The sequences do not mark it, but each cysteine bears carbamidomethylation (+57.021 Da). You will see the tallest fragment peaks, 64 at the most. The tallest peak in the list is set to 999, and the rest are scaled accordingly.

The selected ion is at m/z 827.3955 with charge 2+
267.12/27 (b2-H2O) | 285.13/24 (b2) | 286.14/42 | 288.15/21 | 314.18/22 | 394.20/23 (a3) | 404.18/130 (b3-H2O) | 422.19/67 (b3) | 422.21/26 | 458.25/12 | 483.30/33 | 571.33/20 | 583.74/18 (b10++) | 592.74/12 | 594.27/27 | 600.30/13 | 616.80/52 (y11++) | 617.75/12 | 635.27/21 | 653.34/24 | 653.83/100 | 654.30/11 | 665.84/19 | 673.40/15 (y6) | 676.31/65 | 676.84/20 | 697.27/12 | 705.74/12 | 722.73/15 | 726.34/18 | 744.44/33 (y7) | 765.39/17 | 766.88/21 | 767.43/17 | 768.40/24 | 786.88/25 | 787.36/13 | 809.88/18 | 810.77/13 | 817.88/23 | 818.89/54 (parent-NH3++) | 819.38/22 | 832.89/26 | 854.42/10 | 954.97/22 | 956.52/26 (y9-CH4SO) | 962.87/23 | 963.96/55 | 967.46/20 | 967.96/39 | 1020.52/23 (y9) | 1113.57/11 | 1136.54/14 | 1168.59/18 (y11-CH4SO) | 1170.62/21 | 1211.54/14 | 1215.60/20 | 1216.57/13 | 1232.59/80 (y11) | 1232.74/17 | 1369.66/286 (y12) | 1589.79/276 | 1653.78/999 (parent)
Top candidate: HFHPDM[Oxidation]EAANTLVR (0.90)
Molecular formula: C71H108N22O22S; Theoretical neutral mass: 1652.7729 Da; Mass error: +2.1 ppm; Intensity explained: 58%; Bonds covered: 6 of 13; Protein: Histidine ammonia-lyase (hutH, B8H2S1); Neutral mass: 1652.776 Da

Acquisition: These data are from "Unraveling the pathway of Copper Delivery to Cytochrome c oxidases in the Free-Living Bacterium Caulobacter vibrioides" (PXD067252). The biological material was derived from Caulobacter vibrioides NA1000. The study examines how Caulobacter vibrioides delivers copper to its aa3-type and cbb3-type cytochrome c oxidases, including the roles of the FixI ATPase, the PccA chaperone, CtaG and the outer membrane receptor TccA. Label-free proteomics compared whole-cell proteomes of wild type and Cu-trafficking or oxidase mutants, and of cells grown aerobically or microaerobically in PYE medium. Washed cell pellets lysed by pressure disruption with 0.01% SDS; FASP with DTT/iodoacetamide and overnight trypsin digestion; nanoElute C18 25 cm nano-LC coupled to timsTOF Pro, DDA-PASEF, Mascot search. Recorded for this sample: strain: NA1000; material: whole cells. Protein cleavage by trypsin. What were the spectra measured on? timsTOF Pro.